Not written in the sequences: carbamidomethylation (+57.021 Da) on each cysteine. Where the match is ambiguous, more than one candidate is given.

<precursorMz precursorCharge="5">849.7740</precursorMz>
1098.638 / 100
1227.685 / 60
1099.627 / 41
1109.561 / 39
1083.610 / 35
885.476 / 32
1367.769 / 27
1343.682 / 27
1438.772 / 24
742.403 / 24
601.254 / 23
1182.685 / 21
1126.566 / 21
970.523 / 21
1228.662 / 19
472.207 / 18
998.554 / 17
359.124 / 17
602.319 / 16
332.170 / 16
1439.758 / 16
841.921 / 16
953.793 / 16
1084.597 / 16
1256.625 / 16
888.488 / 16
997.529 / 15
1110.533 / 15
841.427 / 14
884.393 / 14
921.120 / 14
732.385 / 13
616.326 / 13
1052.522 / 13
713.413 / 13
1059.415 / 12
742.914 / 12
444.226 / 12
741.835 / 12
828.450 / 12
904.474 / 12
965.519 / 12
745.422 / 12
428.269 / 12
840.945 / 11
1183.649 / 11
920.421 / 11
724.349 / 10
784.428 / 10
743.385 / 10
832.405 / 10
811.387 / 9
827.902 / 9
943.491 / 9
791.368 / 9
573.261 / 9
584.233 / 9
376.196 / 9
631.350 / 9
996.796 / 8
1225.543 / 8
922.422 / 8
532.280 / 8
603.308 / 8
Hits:
1) NHIMDLCIECQANQASATSEECTVAWGVCNHAFHFH 40%
Peaks accounted for: [(724.349, "b6+"), (741.835, "y12++"), (791.368, "y13++"), (1225.543, "y10+")]

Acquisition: The biological source of the sample is Homo sapiens. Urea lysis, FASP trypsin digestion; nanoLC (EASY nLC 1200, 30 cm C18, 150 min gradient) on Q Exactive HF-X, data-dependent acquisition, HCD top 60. Experimental condition: strain: HK-2; material: cells. The peptides result from digestion with trypsin. Frag. method: HCD.